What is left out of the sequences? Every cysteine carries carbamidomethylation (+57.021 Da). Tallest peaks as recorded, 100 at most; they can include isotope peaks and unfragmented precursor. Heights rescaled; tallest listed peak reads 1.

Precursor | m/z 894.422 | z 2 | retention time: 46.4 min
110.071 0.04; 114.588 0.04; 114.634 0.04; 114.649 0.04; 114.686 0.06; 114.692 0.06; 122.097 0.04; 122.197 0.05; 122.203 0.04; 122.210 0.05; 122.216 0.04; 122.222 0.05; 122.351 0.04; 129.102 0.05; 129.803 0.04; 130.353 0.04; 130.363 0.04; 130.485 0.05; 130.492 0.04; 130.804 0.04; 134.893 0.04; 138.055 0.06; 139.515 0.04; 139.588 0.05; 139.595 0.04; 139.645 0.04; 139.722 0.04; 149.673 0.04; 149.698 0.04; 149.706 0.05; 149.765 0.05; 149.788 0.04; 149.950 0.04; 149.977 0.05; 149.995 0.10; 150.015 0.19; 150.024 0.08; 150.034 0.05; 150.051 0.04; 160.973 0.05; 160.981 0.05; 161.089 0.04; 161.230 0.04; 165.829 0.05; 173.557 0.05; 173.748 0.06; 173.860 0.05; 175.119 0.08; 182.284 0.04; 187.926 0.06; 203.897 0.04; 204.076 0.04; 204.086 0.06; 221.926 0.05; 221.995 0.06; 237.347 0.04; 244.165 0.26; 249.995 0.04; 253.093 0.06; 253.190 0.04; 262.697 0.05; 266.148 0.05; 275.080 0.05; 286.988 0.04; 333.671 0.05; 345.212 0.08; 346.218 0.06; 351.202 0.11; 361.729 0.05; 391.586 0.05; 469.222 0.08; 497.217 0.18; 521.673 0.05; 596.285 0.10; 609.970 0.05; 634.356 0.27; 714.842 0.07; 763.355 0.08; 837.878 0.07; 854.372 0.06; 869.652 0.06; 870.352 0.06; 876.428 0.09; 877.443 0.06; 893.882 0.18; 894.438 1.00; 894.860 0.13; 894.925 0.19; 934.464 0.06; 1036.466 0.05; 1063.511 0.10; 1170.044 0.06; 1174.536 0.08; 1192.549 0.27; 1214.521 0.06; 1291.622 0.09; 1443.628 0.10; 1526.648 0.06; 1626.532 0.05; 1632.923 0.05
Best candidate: IMDHVEESLCSAATPK
Probability correct: 99%
Chemical formula: C74H122N20O27S2
Theoretical neutral mass: 1786.8230 Da
Share of listed intensity explained: 26%
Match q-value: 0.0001
From protein: Integrator complex assembly factor BRAT1 (BRAT1, Q6PJG6)
Location: 198-213
Organism: Homo sapiens
Peaks accounted for:
1192.55,y11
244.17,y2
497.22,b4
1063.51,y10
1443.63,b13
596.29,b5
1291.62,y12
763.36,y14-H2O^2
345.21,y3
1174.54,y11-H2O
469.22,a4
837.88,y15^2
714.84,y13^2
854.37,b7
934.46,y9
1526.65,b14-H2O
1214.52,b10
1036.47,b9-H2O
129.10,y1-H2O
110.07,immonium H

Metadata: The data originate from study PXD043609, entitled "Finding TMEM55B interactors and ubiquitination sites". organism=Homo sapiens. The study asks how the lysosomal protein TMEM55B coordinates cellular responses to oxidative stress. GFP-tagged TMEM55B (wild type or the PPXY-motif mutant P66A) was immunoprecipitated from U2OS cells treated with or without sodium arsenite, and the interactors and ubiquitination sites of TMEM55B were identified by mass spectrometry. Proteolysis: trypsin. The mass spectrometer used was Orbitrap Fusion Lumos, with HCD as the fragmentation method.